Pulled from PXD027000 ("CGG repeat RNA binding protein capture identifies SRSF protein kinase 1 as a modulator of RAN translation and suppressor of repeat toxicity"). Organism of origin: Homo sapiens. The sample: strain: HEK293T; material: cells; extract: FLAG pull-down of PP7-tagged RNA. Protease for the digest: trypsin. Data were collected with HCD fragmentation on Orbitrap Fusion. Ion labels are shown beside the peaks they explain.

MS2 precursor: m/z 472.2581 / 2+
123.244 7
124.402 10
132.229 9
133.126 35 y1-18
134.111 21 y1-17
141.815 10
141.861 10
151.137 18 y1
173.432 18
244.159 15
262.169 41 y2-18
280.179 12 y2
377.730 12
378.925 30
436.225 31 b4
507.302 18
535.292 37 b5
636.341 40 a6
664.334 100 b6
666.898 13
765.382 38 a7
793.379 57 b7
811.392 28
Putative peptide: SR[+6.0201]GEVEEK[+4.0251]
Confidence: confident
Other possibilities: none close
Share of listed intensity explained: 70%; Cleavages seen: 4 of 7; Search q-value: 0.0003; Species: Homo sapiens